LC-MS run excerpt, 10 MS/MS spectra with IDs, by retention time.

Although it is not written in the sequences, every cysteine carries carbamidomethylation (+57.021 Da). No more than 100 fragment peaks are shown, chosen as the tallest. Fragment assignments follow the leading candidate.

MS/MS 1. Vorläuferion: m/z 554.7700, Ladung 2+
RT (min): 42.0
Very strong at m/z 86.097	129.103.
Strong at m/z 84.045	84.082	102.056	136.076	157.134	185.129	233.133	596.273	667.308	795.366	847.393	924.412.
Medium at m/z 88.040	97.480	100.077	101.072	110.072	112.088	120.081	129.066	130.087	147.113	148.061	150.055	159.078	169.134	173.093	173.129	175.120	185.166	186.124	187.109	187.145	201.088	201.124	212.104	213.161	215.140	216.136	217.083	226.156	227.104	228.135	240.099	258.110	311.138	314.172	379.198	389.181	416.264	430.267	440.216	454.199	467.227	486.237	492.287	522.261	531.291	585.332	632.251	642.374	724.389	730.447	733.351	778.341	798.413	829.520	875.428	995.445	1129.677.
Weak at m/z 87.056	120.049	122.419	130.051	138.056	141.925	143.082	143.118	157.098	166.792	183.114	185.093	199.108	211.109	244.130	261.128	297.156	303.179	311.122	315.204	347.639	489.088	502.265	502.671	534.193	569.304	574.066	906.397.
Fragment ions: 148.06 y1, 311.12 y2, 467.23 y3, 596.27 y4, 667.31 y5, 795.37 y6, 924.41 y7, 995.45 y8, 185.13 b2, 314.17 b3, 798.41 b7, 130.05 y1-H2O, 778.34 y6-NH3, 389.18 y6-H2O++, 906.40 y7-H2O, 454.20 y7-NH3++, 157.13 a2, 84.05 E-H2O immonium, 86.10 L/I immonium, 101.07 Q immonium, 102.06 E immonium, 112.09 R-NH3 immonium, 136.08 Y immonium
Hits:
1) LAEQAERYE (high)
Molecular formula: C47H73N13O18 | Error: +5.2 ppm

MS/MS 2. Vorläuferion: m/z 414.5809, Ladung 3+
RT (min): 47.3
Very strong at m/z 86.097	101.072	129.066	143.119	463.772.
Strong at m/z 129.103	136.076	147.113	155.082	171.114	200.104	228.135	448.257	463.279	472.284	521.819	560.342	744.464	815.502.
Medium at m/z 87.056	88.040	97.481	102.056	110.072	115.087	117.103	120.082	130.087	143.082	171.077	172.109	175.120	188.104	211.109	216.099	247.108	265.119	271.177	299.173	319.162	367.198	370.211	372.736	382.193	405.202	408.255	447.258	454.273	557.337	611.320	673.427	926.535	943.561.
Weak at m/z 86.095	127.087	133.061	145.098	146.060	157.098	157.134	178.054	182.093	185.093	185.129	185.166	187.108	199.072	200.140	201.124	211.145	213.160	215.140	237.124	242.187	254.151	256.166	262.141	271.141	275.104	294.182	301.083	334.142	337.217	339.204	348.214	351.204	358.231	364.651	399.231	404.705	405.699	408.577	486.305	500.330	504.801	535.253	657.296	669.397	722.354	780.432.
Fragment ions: 147.11 y1, 262.14 y2, 319.16 y3, 447.26 y4, 560.34 y5, 673.43 y6, 337.22 y6++, 744.46 y7, 372.74 y7++, 815.50 y8, 408.26 y8++, 943.56 y9, 472.28 y9++, 521.82 y10++, 348.21 y10+++, 557.34 y11++, 129.07 b2, 200.10 b3, 299.17 b4, 129.10 y1-H2O, 130.09 y1-NH3, 926.54 y9-NH3, 463.28 y9-H2O++, 463.77 y9-NH3++, 182.09 b3-H2O, 101.07 a2, 172.11 a3, 271.18 a4, 408.58 precursor-H2O+++, 115.09 int. AA-CO, 143.08 int. AA, 143.12 int. AV-CO, 157.13 int. AI-CO, 171.11 int. AV, 185.13 int. AI, 200.14 int. VQ-CO, 228.14 int. VQ, 242.19 int. LK, 256.17 int. AAI, 271.14 int. QAA, 370.21 int. AAVQ, 86.10 L/I immonium, 88.04 D immonium
Hits:
1) GAAVQAAILKGDK (high)
Molecular formula: C54H96N16O17 | Error: +5.6 ppm

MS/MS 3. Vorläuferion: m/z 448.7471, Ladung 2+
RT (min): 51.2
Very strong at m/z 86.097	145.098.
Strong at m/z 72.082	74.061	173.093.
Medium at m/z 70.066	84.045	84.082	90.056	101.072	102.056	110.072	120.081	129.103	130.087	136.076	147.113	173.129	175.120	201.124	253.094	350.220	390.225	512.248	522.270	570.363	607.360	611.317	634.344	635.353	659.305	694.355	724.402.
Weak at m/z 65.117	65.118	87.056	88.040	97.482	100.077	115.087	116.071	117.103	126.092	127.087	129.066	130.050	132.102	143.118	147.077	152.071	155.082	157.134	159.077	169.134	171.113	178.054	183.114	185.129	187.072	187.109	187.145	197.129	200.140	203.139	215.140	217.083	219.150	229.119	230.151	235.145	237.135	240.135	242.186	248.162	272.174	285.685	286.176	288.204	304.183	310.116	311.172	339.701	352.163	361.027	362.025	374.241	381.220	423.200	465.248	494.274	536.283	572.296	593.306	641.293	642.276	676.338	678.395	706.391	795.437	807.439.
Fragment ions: 90.06 y1, 203.14 y2, 512.25 y5, 611.32 y6, 724.40 y7, 795.44 y8, 173.09 b2, 286.18 b3, 694.36 b7, 807.44 b8, 185.13 y2-H2O, 593.31 y6-H2O, 706.39 y7-H2O, 155.08 b2-H2O, 676.34 b7-H2O, 74.06 a1, 145.10 a2, 143.12 int. GL-CO, 171.11 int. GL, 237.14 int. VH, 253.09 int. HD, 310.12 int. HDG, 350.22 int. LVH, 352.16 int. VHD, 423.20 int. HDGL, 465.25 int. LVHD, 72.08 V immonium, 86.10 L/I immonium, 88.04 D immonium, 110.07 H immonium
Hits:
1) TALVHDGLA (high)
Molecular formula: C39H65N11O13 | Error: +3.7 ppm

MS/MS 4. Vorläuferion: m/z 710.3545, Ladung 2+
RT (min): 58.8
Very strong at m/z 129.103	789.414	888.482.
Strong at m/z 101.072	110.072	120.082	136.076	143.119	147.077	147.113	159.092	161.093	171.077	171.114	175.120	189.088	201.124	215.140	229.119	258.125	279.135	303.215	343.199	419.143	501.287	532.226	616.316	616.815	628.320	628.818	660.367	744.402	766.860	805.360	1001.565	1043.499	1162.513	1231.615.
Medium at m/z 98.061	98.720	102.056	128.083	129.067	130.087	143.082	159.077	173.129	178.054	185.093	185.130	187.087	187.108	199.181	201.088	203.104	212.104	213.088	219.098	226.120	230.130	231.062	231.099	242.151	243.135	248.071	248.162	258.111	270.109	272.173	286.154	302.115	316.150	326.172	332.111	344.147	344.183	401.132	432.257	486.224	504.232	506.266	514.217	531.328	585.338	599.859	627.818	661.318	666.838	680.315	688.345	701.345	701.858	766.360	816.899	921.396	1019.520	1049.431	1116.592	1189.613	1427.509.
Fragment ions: 175.12 y1, 303.22 y2, 432.26 y3, 531.33 y4, 660.37 y5, 789.41 y6, 888.48 y7, 1001.57 y8, 501.29 y8++, 1116.59 y9, 1231.62 y10, 616.32 y10++, 666.84 y11++, 189.09 b2, 419.14 b4, 532.23 b5, 171.08 b2-H2O, 401.13 b4-H2O, 514.22 b5-H2O, 161.09 a2, 504.23 a5, 701.35 precursor-H2O++, 332.11 int. TDD, 344.15 int. DDL, 102.06 E immonium, 616.82 y10++ isotope
Hits:
1) STDDLVEEVEKR (high)
Molecular formula: C58H98N16O25 | Error: +3.9 ppm

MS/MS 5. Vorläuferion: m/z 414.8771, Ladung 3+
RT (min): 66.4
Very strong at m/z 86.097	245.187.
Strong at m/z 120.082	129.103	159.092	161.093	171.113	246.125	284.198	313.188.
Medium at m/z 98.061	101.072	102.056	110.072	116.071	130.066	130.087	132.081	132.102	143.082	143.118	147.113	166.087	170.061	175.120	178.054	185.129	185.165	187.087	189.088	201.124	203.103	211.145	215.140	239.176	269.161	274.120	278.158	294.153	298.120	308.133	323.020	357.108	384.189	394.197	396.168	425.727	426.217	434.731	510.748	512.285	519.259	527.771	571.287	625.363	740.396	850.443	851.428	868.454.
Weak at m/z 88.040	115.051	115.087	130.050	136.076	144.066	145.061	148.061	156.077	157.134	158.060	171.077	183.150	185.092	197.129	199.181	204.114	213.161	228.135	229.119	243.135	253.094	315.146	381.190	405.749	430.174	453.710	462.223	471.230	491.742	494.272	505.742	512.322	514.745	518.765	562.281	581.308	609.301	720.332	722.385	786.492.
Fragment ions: 132.10 y1, 269.16 y2, 384.19 y3, 512.29 y4, 625.36 y5, 313.19 y5++, 740.40 y6, 868.45 y7, 434.73 y7++, 527.77 y8++, 571.29 y9++, 189.09 b2, 494.27 y4-H2O, 722.39 y6-H2O, 850.44 y7-H2O, 851.43 y7-NH3, 425.73 y7-H2O++, 426.22 y7-NH3++, 518.77 y8-H2O++, 519.26 y8-NH3++, 562.28 y9-H2O++, 171.08 b2-H2O, 161.09 a2, 381.19 int. KDH, 430.17 int. WQD, 86.10 L/I immonium, 88.04 D immonium, 101.07 Q immonium, 110.07 H immonium, 159.09 W immonium
Hits:
1) TSWQDLKDHL (high)
Molecular formula: C55H83N15O18 | Error: +4.4 ppm

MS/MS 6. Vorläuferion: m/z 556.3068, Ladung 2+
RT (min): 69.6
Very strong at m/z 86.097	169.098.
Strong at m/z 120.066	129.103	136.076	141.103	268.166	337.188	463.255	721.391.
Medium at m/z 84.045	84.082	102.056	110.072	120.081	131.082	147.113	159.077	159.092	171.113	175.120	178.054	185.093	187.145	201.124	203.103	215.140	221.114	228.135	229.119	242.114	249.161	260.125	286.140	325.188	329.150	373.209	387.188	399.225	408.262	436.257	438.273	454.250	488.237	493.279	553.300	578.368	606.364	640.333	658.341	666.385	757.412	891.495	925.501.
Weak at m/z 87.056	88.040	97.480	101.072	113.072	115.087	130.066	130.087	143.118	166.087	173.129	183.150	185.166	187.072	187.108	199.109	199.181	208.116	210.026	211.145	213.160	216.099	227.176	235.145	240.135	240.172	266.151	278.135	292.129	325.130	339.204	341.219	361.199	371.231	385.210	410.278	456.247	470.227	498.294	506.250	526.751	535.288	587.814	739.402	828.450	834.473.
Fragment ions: 120.07 y1, 221.11 y2, 278.14 y3, 506.25 y5, 169.10 b2, 266.15 b3, 337.19 b4, 436.26 b5, 493.28 b6, 606.36 b7, 721.39 b8, 834.47 b9, 891.50 b10, 102.06 y1-H2O, 203.10 y2-H2O, 260.13 y3-H2O, 373.21 y4-H2O, 488.24 y5-H2O, 658.34 y7-H2O, 757.41 y8-H2O, 828.45 y9-H2O, 925.50 y10-H2O, 141.10 a2, 408.26 a5, 578.37 a7, 131.08 int. GT-CO, 143.12 int. AV-CO, 159.08 int. GT, 171.11 int. AV, 201.12 int. ID-CO, 228.14 int. AVG, 229.12 int. ID, 240.14 int. APA, 268.17 int. PAV, 286.14 int. GID, 325.19 int. PAVG, 339.20 int. APAV, 341.22 int. AVGI, 385.21 int. VGID, 387.19 int. DLGT, 399.23 int. GIDL, 438.27 int. PAVGI, 553.30 int. PAVGID, 86.10 L/I immonium, 88.04 D immonium
Hits:
1) PAPAVGIDLGTT (high)
Molecular formula: C49H82N12O17 | Error: +6.3 ppm

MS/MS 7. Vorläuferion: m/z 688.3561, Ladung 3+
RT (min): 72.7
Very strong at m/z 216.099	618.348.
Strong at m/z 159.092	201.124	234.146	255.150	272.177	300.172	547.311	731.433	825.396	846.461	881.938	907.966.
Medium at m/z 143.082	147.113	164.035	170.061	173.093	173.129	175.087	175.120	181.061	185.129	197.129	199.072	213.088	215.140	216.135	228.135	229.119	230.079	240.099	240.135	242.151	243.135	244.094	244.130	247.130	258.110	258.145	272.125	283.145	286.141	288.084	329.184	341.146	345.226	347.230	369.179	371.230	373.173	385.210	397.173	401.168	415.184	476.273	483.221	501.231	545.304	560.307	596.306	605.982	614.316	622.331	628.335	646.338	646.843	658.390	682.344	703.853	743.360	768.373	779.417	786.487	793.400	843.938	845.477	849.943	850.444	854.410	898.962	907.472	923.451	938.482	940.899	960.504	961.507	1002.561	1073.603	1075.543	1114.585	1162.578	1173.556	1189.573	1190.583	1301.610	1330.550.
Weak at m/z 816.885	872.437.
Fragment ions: 175.12 y1, 345.23 y3, 545.30 y5, 658.39 y6, 786.49 y7, 1002.56 y9, 1073.60 y10, 646.34 y12++, 703.85 y13++, 768.37 y14++, 825.40 y15++, 881.94 y16++, 938.48 y17++, 300.17 b2, 793.40 y15-CH4SO++, 816.89 y15-NH3++, 849.94 y16-CH4SO++, 272.18 a2, 682.34 precursor-NH3+++, 240.10 int. AEG-H2O, 258.11 int. AEG, 159.09 W immonium, 646.84 y12++ isotope, 850.44 y16-CH4SO++ isotope
Hits:
1) WLLNEDAM(ox)ATDKLAEGIR picked at isotope +1 (fairly high)
Molecular formula: C89H144N24O30S

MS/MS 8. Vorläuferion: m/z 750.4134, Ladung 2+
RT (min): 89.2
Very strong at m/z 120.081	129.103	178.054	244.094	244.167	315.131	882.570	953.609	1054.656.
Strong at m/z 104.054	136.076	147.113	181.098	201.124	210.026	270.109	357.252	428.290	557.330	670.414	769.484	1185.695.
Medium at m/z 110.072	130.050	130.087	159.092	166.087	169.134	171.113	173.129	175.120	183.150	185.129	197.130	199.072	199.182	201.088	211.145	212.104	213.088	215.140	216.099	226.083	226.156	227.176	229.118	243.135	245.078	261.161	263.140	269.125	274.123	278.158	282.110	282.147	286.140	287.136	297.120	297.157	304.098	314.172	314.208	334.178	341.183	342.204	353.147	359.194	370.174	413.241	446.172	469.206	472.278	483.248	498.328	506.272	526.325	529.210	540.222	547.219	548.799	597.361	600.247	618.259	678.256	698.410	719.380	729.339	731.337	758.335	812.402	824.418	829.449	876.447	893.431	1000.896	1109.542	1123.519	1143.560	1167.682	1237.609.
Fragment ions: 147.11 y1, 244.17 y2, 357.25 y3, 428.29 y4, 557.33 y5, 670.41 y6, 769.48 y7, 882.57 y8, 953.61 y9, 1054.66 y10, 1185.70 y11, 244.09 b3, 315.13 b4, 446.17 b5, 547.22 b6, 618.26 b7, 731.34 b8, 129.10 y1-H2O, 130.09 y1-NH3, 226.16 y2-H2O, 1167.68 y11-H2O, 226.08 b3-H2O, 297.12 b4-H2O, 529.21 b6-H2O, 600.25 b7-H2O, 812.40 b9-H2O, 216.10 a3, 287.14 a4, 183.15 int. LP-CO, 185.13 int. AL, 201.09 int. EA, 211.15 int. LP, 215.14 int. LE-CO, 243.14 int. LE, 274.12 int. AAM, 314.17 int. LEA, 342.20 int. VLE, 413.24 int. VLEA, 104.05 M immonium
Hits:
1) GDAAMTALVLEALPK (high)
Molecular formula: C66H114N16O21S | Error: +3.8 ppm

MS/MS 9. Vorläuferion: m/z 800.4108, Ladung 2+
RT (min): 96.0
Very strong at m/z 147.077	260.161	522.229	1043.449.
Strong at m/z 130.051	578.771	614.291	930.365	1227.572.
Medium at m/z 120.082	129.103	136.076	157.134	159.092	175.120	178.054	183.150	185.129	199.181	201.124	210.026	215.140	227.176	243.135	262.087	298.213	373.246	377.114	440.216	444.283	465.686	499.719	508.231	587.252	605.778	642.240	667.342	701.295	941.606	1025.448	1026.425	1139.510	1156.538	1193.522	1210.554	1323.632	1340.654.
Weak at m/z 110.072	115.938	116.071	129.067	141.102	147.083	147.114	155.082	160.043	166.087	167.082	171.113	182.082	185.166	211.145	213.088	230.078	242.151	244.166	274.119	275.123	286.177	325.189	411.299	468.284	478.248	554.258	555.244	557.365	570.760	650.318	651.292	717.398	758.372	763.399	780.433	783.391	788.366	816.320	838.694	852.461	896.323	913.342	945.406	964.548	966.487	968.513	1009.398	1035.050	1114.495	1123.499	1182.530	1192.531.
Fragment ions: 147.08 y1, 260.16 y2, 373.25 y3, 444.28 y4, 557.37 y5, 262.09 b2, 377.11 b3, 587.25 b5, 701.30 b6, 816.32 b7, 930.37 b8, 1043.45 b9, 1156.54 b10, 1227.57 b11, 1340.65 b12, 129.07 y1-H2O, 130.05 y1-NH3, 242.15 y2-H2O, 243.14 y2-NH3, 913.34 b8-NH3, 1025.45 b9-H2O, 1026.43 b9-NH3, 1139.51 b10-NH3, 1210.55 b11-NH3, 1323.63 b12-NH3, 157.13 int. IA-CO, 183.15 int. PL-CO, 185.13 int. IA, 199.18 int. II-CO, 211.15 int. PL, 213.09 int. DP, 227.18 int. II, 230.08 int. ND, 298.21 int. IIA, 325.19 int. PLN, 411.30 int. IIAL, 440.22 int. DPLN, 554.26 int. PLNDN, 667.34 int. PLNDNI
Hits:
1) NM(ox)DPLNDNIIALLQ (high)
Molecular formula: C68H114N18O24S | Error: +6.0 ppm

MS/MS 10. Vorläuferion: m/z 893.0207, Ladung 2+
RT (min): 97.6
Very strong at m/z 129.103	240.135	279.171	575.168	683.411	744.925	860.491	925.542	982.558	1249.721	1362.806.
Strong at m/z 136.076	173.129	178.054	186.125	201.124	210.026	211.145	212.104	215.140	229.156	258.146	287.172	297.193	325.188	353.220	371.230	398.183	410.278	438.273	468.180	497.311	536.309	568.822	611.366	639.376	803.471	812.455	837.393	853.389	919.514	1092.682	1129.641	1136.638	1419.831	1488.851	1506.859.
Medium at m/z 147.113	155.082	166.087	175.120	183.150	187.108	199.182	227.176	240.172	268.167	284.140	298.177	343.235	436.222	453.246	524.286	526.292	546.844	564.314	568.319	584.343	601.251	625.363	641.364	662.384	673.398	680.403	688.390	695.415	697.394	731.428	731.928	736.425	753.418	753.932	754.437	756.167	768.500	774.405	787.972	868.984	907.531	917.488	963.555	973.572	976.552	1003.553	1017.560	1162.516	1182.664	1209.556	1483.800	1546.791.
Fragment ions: 166.09 y1, 279.17 y2, 536.31 y5, 803.47 y8, 860.49 y9, 973.57 y10, 287.17 b3, 497.31 b5, 584.34 b6, 683.41 b7, 812.46 b8, 925.54 b9, 982.56 b10, 1136.64 b12, 568.82 b12++, 1249.72 b13, 625.36 b13++, 1362.81 b14, 1419.83 b15, 1506.86 b16, 753.93 b16++, 907.53 b9-H2O, 673.40 b14-NH3++, 1488.85 b16-H2O, 744.93 b16-H2O++, 212.10 int. GPG, 240.14 int. LGS-H2O, 258.15 int. LGS, 268.17 int. LGP, 298.18 int. PLS, 325.19 int. LGPG, 371.23 int. ILGS, 438.27 int. PGILG, 526.29 int. PLSVE, 639.38 int. PLSVEL, 754.44 b16++ isotope
Hits:
1) TGKPLSVELGPGILGSIF (fairly high)
Molecular formula: C83H137N19O24 | Error: +10.3 ppm

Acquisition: Proteolysis was carried out with trypsin. Peptides were fragmented with HCD and the spectra were recorded on Q Exactive.